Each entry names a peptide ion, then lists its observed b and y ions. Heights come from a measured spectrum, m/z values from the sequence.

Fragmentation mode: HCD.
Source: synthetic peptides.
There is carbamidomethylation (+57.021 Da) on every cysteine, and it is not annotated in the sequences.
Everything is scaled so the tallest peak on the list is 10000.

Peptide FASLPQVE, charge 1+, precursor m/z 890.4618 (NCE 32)
* 148.060:400 y1
* 219.113:1100 b2
* 247.129:300 y2
* 306.145:2000 b3
* 375.187:700 y3
* 419.229:200 b4
* 472.240:10000 y4
* 516.282:200 b5
* 585.324:500 y5
* 644.340:200 b6
* 743.409:100 b7

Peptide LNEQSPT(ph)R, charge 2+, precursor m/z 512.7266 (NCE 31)
* 175.119:2600 y1
* 228.134:10000 b2
* 356.133:300 y2
* 357.177:5601 b3
* 453.186:1200 y3
* 456.185:400 y7^2
* 485.235:800 b4
* 540.218:4900 y4
* 572.267:600 b5
* 668.276:1200 y5
* 797.319:5000 y6
* 911.362:3899 y7

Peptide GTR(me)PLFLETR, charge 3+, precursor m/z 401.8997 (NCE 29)
* 159.076:100 b2
* 175.119:1600 y1
* 259.650:700 y4^2
* 270.169:300 b5^2
* 276.167:7700 y2
* 329.193:1600 b3
* 343.703:600 b6^2
* 405.209:10000 y3
* 426.246:100 b4
* 518.293:9502 y4
* 523.311:500 y8^2
* 539.330:8101 b5
* 665.362:2400 y5
* 686.398:5498 b6
* 778.446:100 y6
* 799.482:400 b7

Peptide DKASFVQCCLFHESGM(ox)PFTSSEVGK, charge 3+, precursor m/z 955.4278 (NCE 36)
* 147.113:3401 y1
* 204.134:10000 y2
* 244.129:4900 b2
* 303.203:6201 y3
* 315.166:6201 b3
* 402.198:1801 b4
* 432.245:1300 y4
* 476.243:200 y9^2
* 519.277:2200 y5
* 549.267:1500 b5
* 606.309:2400 y6
* 648.335:1200 b6
* 707.357:2100 y7
* 747.337:600 b12^2
* 754.838:500 y14^2
* 776.394:700 b7
* 811.858:500 b13^2
* 854.425:500 y8
* 883.885:500 b15^2
* 951.478:3501 y9
* 957.403:1100 b16^2
* 1098.514:300 y10
* 1155.535:300 y11
* 1158.508:300 y20^2
* 1242.567:600 y12
* 1356.608:400 b11

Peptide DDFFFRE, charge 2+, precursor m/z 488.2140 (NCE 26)
* 148.060:300 y1
* 231.061:3301 b2
* 299.653:200 y4^2
* 304.162:1000 y2
* 373.187:1899 y5^2
* 378.130:1899 b3
* 451.230:7202 y3
* 525.198:200 b4
* 598.298:10000 y4
* 745.367:5601 y5
* 828.367:200 b6
* 860.394:200 y6

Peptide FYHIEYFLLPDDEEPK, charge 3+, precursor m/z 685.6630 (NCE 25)
* 244.166:600 y2
* 311.139:100 b2
* 415.182:5801 y7^2
* 448.198:200 b3
* 471.724:900 y8^2
* 500.732:400 b7^2
* 502.251:200 y4
* 557.274:1000 b8^2
* 561.282:200 b4
* 613.816:200 b9^2
* 617.278:400 y5
* 690.325:400 b5
* 732.305:500 y6
* 829.357:10000 y7
* 853.388:700 b6
* 942.441:900 y8
* 1000.456:2300 b7
* 1055.526:200 y9
* 1113.540:3999 b8
* 1226.625:800 b9

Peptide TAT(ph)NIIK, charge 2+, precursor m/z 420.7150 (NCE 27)
* 147.113:10000 y1
* 173.092:7100 b2
* 244.166:300 y4^2
* 260.197:3999 y2
* 354.106:300 b3
* 373.281:1100 y3
* 468.149:1000 b4
* 487.324:2700 y4
* 581.233:2200 b5
* 668.338:2200 y5
* 739.375:2100 y6

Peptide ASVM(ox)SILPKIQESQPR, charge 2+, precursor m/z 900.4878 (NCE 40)
* 159.076:400 b2
* 175.119:1200 y1
* 258.145:900 b3
* 272.172:1700 y2
* 400.230:400 y3
* 405.180:700 b4
* 487.262:2000 y4
* 492.212:300 b5
* 493.275:400 y8^2
* 541.801:900 y9^2
* 616.305:700 y5
* 744.363:1700 y6
* 857.448:1600 y7
* 985.543:900 y8
* 1082.595:10000 y9
* 1195.679:3201 y10
* 1308.763:600 y11
* 1395.795:1200 y12

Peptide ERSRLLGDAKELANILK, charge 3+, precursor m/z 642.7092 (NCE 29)
* 147.113:8438 y1
* 244.166:1250 y4^2
* 260.197:5938 y2
* 265.146:312 b4^2
* 373.281:625 y3
* 406.741:625 b7^2
* 464.254:10000 b8^2
* 487.324:625 y4
* 499.773:312 b9^2
* 500.314:938 y9^2
* 558.361:312 y5
* 563.820:1250 b10^2
* 586.338:625 y11^2
* 628.341:1875 b11^2
* 684.883:938 b12^2
* 720.402:2188 b13^2
* 777.423:4375 b14^2
* 820.988:1562 y15^2
* 833.965:6250 b15^2
* 890.507:5312 b16^2
* 927.501:625 b8
* 999.620:2188 y9

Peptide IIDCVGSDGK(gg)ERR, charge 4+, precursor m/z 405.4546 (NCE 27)
* 175.119:500 y1
* 227.175:900 b2
* 321.165:300 y7^3
* 331.220:500 y2
* 342.202:900 b3
* 351.704:200 y4^2
* 380.215:4500 y5^2
* 437.728:3301 y6^2
* 481.244:3601 y7^2
* 502.233:1400 b4
* 509.755:10000 y8^2
* 559.289:1300 y9^2
* 639.304:500 y10^2
* 696.818:700 y11^2

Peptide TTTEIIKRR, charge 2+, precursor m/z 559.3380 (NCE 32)
* 175.119:10000 y1
* 203.103:3501 b2
* 331.220:1000 y2
* 343.245:4800 y5^2
* 407.767:1300 y6^2
* 433.193:2400 b4
* 458.290:4600 y7^2
* 459.315:1200 y3
* 508.814:4299 y8^2
* 546.277:1100 b5
* 572.399:2300 y4
* 685.483:1700 y5
* 814.526:1100 y6
* 915.573:3401 y7
* 943.557:3999 b8

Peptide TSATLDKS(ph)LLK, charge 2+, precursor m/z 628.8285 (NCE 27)
* 147.113:10000 y1
* 189.087:5601 b2
* 260.124:2300 b3
* 260.197:3501 y2
* 359.193:800 b7^2
* 361.172:3799 b4
* 373.281:2100 y3
* 448.746:800 y7^2
* 474.256:800 b5
* 499.270:3799 y8^2
* 534.789:7002 y9^2
* 540.279:1200 y4
* 578.305:3799 y10^2
* 589.283:1801 b6
* 668.374:2200 y5
* 717.378:1899 b7
* 783.401:4700 y6
* 896.485:3501 y7
* 997.533:4299 y8
* 1068.570:3501 y9
* 1110.544:2300 b10

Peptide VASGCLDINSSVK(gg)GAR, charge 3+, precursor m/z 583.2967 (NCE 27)
* 171.113:6201 b2
* 175.119:1000 y1
* 258.145:800 b3
* 273.161:300 y4^2
* 303.178:4299 y3
* 322.696:500 y5^2
* 366.212:500 y6^2
* 409.728:700 y7^2
* 466.749:900 y8^2
* 475.197:400 b5
* 523.291:700 y9^2
* 545.315:4900 y4
* 580.805:1500 y10^2
* 637.347:2200 y11^2
* 644.384:2000 y5
* 703.308:2100 b7
* 717.362:1899 y12^2
* 723.356:500 b13^2
* 731.416:3501 y6
* 745.873:2500 y13^2
* 789.389:10000 y14^2
* 816.392:1500 b8
* 818.448:4800 y7
* 824.907:4399 y15^2
* 932.491:6602 y8
* 1045.575:2200 y9
* 1160.602:2800 y10
* 1273.686:1000 y11

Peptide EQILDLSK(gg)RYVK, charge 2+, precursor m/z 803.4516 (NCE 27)
* 147.113:2000 y1
* 246.181:1500 y2
* 258.108:10000 b2
* 371.193:7300 b3
* 565.346:1600 y4
* 618.359:3000 y9^2
* 674.901:5601 y10^2
* 712.388:1500 b6
* 730.399:4800 b11^2
* 894.516:4500 y6
* 1007.600:6802 y7
* 1122.627:8799 y8
* 1235.711:7998 y9
* 1348.795:2100 y10
* 1360.722:2700 b10
* 1459.790:2200 b11